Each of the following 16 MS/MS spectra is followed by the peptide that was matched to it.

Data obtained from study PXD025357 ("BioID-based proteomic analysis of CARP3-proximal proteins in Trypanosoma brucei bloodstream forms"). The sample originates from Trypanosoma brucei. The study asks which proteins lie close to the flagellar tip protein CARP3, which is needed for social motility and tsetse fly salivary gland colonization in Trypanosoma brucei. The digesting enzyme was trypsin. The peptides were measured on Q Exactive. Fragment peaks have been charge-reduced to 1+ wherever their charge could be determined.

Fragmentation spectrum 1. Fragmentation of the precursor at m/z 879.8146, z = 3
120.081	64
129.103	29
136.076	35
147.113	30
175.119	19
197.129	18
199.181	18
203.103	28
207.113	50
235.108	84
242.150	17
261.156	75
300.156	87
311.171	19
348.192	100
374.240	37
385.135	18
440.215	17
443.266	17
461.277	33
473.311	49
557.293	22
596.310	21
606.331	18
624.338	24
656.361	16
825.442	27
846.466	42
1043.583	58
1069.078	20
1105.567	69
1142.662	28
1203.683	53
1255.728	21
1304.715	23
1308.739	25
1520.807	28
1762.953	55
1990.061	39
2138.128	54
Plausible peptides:
1. SFLLYYPVNEGVLVNNQTIVINK (99%)
Modified residues: none; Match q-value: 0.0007
Peak identities:
immonium F	120.081
y1-H2O	129.103
immonium Y	136.076
y1	147.113
int PV	197.129
a2	207.113
b2	235.108
y2	261.156
int PVN	311.171
b3	348.192
y3	374.240
int PVNE	440.215
b4-H2O	443.266
b4	461.277
y4	473.311
b5-H2O	606.331
b5	624.338
y9	1043.583
y10	1142.662
y11	1255.728

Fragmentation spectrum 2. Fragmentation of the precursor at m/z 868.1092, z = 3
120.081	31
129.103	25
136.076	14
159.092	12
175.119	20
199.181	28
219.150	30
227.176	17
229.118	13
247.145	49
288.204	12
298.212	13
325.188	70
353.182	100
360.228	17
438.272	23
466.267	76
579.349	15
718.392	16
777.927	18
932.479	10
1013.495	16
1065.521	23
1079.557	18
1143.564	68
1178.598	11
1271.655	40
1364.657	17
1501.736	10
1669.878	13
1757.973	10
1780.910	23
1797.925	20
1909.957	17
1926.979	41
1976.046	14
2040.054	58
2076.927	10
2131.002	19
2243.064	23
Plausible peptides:
1. VFLLGDEDVIHSMVTEVSNTVAAR (90%)
Modified residues: none; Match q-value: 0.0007
Peak identities:
immonium F	120.081
y1	175.119
a2	219.150
b2	247.145
b3	360.228
y7	718.392
y20^2+	1065.521
b21^2+	1143.564
y22^2+	1178.598
y13	1364.657
y14	1501.736
y21	2243.064

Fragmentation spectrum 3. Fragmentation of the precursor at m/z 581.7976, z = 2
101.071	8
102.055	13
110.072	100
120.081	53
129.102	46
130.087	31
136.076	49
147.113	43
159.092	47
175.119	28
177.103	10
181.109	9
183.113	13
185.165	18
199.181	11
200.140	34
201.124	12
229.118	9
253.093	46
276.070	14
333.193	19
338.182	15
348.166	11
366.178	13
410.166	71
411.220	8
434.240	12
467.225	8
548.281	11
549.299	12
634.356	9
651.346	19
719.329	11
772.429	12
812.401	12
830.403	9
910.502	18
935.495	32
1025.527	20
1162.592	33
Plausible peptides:
1. HDLYSLTWK (99%)
Modified residues: none; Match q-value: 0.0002
Peak identities:
immonium H	110.072
y1-H2O	129.102
y1-NH3	130.087
immonium Y	136.076
y1	147.113
immonium W	159.092
int SL-H2O	183.113
int SL	201.124
int DL	229.118
b2	253.093
y2	333.193
a3	338.182
b3-H2O	348.166
b3	366.178
y3	434.240
y5	634.356
b7-H2O	812.401
b7	830.403
y7	910.502
y8	1025.527
prec	1162.592

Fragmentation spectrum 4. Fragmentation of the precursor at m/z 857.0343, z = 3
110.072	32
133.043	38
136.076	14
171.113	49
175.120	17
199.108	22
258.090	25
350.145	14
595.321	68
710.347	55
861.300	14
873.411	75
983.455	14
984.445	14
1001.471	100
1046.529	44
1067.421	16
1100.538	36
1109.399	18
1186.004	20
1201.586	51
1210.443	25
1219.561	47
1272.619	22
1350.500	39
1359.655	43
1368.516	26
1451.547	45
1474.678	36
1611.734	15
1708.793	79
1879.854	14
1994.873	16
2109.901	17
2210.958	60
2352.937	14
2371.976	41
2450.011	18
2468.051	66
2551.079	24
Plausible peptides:
1. TPC[Carbamidomethyl]TDDGNPHDSATVQYDFTTAR (99%)
Modified residues: carbamidomethylation on C3; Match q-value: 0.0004
Peak identities:
immonium H	110.072
immonium C(cam)	133.043
immonium Y	136.076
a2	171.113
y1	175.120
b2	199.108
int PC[Carbamidomethyl]	258.090
int PHD	350.145
y5	595.321
y6	710.347
b8	861.300
y7	873.411
y8-H2O	983.455
y8-NH3	984.445
y8	1001.471
y9	1100.538
y21^2+	1186.004
y10	1201.586
b11	1210.443
y11	1272.619
b13-H2O	1350.500
y12	1359.655
b13	1368.516
b14-H2O	1451.547
y13	1474.678
y14	1611.734
y15	1708.793
y17	1879.854
y18	1994.873
y19	2109.901
y20	2210.958
y22-H2O	2450.011
y22	2468.051

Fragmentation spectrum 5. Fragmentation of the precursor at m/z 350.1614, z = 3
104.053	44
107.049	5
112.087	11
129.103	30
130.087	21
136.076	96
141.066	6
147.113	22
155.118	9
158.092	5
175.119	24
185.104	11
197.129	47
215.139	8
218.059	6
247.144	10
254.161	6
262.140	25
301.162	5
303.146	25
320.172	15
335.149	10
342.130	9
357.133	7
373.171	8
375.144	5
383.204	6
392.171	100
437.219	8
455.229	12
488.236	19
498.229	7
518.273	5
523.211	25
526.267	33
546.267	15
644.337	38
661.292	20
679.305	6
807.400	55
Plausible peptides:
1. KYYAMGC[Carbamidomethyl]R (99%)
Modified residues: carbamidomethylation on C7; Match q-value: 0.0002
Peak identities:
immonium M	104.053
immonium R-NH3	112.087
immonium Y	136.076
y1-NH3	158.092
y1	175.119
int GC[Carbamidomethyl]	218.059
y2	335.149
y3-NH3	375.144
y3	392.171
b3-H2O	437.219
b3	455.229
y4	523.211
b4	526.267

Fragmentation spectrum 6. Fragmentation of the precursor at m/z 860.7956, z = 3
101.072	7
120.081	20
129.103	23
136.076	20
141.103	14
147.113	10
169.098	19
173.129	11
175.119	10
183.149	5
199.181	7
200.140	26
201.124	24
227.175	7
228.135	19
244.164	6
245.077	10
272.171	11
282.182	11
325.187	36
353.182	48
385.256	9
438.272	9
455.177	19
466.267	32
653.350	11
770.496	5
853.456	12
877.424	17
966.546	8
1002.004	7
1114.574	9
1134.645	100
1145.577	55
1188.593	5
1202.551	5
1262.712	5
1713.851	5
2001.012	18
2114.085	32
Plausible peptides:
1. NIIGYVSQEDTLIPALTVYETIK (90%)
Modified residues: none; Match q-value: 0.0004
Peak identities:
immonium Q	101.072
y1-H2O	129.103
immonium Y	136.076
y1	147.113
a2	200.140
b2	228.135
int IPA	282.182
y5	653.350
y7	853.456
y8	966.546
y10	1134.645
b11-H2O	1202.551

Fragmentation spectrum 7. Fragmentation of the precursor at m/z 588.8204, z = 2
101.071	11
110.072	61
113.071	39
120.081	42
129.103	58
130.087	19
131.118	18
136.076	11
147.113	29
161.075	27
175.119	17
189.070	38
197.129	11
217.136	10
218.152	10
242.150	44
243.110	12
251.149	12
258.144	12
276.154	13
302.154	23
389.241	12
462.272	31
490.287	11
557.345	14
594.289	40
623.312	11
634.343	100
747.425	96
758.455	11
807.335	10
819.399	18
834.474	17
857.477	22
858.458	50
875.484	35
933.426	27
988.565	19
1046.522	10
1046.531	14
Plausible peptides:
1. GMIQIGSTLEK (99%)
Modified residues: none; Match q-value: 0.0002
Peak identities:
immonium Q	101.071
y1-H2O	129.103
y1-NH3	130.087
y1	147.113
a2	161.075
b2	189.070
int IQ	242.150
y2-H2O	258.144
y2	276.154
b3	302.154
y3	389.241
y4	490.287
y6	634.343
y7	747.425
y8-H2O	857.477
y8-NH3	858.458
y8	875.484
y9	988.565

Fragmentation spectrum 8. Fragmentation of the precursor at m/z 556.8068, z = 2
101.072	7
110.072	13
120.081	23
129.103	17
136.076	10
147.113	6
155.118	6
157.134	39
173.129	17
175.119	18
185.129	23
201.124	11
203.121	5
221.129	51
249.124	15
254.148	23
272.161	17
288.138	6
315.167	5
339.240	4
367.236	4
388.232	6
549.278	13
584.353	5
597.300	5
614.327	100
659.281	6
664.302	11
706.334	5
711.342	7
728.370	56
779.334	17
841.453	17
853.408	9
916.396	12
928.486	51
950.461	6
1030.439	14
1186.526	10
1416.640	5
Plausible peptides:
1. ALSLNPENVR (99%)
Modified residues: none; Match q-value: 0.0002
Peak identities:
a2	157.134
int LS-CO	173.129
y1	175.119
b2	185.129
int LS	201.124
b3-H2O	254.148
b3	272.161
int SLN	315.167
b4-H2O	367.236
y3	388.232
y5-NH3	597.300
y5	614.327
y6-NH3	711.342
y6	728.370
y7	841.453
y8	928.486

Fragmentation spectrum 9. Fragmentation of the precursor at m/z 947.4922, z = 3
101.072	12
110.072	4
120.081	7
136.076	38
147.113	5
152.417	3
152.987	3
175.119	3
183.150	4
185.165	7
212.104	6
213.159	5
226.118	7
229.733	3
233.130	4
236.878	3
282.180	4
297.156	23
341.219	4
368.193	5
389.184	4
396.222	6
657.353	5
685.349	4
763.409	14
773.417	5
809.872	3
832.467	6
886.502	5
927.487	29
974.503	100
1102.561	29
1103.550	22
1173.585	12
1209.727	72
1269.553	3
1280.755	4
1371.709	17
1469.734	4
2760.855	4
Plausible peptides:
1. YPGTIPQGIPIAYPAQAGAPNPYQSLR (90%)
Modified residues: none; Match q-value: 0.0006
Peak identities:
immonium Q	101.072
immonium Y	136.076
y1	175.119
int PN	212.104
int PQ	226.118
a2	233.130
int PIA	282.180
int PAQ	297.156
int PAQA	368.193
int IPQG	396.222
y6	763.409
b9	927.487
y8	974.503
y10	1102.561
y11	1173.585
b13	1371.709
y14	1469.734

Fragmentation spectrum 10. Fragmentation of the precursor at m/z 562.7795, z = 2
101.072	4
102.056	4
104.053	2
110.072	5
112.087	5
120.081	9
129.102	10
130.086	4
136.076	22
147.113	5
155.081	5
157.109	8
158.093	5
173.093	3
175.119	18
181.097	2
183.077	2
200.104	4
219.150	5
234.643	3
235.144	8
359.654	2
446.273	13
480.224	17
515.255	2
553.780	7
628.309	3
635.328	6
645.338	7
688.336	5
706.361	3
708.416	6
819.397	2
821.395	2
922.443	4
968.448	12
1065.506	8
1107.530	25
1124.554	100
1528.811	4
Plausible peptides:
1. RPYIDSSMR (99%)
Modified residues: none; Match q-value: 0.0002
Peak identities:
immonium M	104.053
immonium R-NH3	112.087
immonium Y	136.076
y1-H2O	157.109
y1-NH3	158.093
y1	175.119
y4	480.224
prec-H2O^2+	553.780
b5-NH3	628.309
b5	645.338
b7	819.397
y8	968.448
prec	1124.554

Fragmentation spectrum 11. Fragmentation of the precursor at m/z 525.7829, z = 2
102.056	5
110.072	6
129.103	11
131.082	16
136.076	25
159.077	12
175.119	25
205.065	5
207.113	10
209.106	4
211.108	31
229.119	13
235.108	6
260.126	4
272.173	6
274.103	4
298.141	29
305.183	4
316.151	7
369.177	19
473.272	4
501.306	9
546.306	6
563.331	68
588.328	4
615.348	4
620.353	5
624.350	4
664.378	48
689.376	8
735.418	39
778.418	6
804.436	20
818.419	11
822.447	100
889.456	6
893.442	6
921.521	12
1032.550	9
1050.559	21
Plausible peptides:
1. [Acetyl]-SVSATPYKR (99%)
Modified residues: acetylation on the N-terminus; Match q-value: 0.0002
Peak identities:
a1	102.056
int SA-CO	131.082
immonium Y	136.076
int SA	159.077
y1	175.119
b2-H2O	211.108
b2	229.119
int SAT	260.126
b3-H2O	298.141
b3	316.151
b4-H2O	369.177
y4-NH3	546.306
y4	563.331
y5	664.378
y6	735.418
y7-H2O	804.436
y7	822.447
y8	921.521
prec	1050.559

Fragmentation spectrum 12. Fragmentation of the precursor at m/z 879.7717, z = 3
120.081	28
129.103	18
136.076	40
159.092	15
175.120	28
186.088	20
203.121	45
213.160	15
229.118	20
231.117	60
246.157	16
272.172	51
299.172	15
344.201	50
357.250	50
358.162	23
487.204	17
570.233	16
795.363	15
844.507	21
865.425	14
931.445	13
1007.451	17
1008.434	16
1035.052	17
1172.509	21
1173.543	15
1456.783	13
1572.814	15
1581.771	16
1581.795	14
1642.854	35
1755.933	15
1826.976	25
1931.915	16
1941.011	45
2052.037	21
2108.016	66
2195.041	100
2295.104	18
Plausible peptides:
1. MVLVSPDVTNPFVDKDAFEC[Carbamidomethyl]VVR (90%)
Modified residues: carbamidomethylation on C20; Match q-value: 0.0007
Peak identities:
immonium F	120.081
y1	175.120
a2	203.121
int VL	213.160
b2	231.117
b3	344.201
y13	1581.771
b15	1642.854
y18	2108.016
y19	2195.041

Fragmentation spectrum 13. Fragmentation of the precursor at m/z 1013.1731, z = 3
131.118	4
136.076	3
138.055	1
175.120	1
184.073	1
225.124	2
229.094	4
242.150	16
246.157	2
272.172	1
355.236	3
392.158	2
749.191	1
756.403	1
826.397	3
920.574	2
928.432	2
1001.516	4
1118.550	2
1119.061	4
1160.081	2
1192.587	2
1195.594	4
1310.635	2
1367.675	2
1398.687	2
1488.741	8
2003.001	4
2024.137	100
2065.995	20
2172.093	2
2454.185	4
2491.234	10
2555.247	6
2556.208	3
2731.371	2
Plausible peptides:
1. LQLQTAM[Oxidation]GLPLGFRQEDISM[Oxidation]SGASVEAR (90%)
Modified residues: oxidation on M7 and oxidation on M20; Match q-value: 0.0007
Peak identities:
y1	175.120
b2-NH3	225.124
b2	242.150
y2	246.157
b3	355.236
y15^2+	826.397
y17^2+	928.432
y21^2+	1118.550
y21^2+ isotope	1119.061
y26^2+	1398.687
y19	2065.995
y23	2454.185
y24-CH4SO	2491.234
y24	2555.247

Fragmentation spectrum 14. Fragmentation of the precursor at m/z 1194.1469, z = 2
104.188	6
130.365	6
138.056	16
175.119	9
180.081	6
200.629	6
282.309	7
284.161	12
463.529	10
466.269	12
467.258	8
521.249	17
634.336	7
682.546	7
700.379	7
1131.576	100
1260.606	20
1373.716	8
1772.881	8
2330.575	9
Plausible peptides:
1. STLLSLLTGQLEPTEGIITMNR (90%)
Modified residues: none; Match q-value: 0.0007
Peak identities:
y1	175.119
b3-H2O	284.161
y4	521.249
y5	634.336
y10	1131.576
y11	1260.606
y12	1373.716

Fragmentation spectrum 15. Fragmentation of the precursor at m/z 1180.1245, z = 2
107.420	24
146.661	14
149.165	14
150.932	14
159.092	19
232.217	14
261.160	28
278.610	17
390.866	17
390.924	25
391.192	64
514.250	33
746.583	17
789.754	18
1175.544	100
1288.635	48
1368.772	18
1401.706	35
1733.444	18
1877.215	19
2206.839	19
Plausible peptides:
1. LFAPSISEILLNDEEALLSER (90%)
Modified residues: none; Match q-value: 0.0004
Peak identities:
b2	261.160
y3	391.192
int PSISE	514.250
y10	1175.544
y11	1288.635
y12	1401.706

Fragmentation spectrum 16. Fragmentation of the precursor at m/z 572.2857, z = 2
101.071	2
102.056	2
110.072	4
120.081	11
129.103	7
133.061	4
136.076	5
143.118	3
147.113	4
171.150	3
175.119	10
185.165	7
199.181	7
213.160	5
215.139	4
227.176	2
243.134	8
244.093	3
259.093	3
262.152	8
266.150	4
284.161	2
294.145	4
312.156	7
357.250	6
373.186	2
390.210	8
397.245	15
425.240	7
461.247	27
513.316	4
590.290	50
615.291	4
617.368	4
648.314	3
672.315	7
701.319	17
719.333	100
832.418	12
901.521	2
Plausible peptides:
1. [Gln->pyro-Glu]-QSLIEEAQSR (99%)
Modified residues: cyclisation to pyroglutamate on the N-terminus; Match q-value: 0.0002
Peak identities:
immonium Q	101.071
immonium E	102.056
y1	175.119
int LI-CO	199.181
int IE-CO	215.139
int LI	227.176
int IE	243.134
int EE	259.093
y2	262.152
a3	284.161
b3-H2O	294.145
b3	312.156
y3-NH3	373.186
y3	390.210
a4	397.245
b4	425.240
y4	461.247
y5	590.290
y6-H2O	701.319
y6	719.333
y7	832.418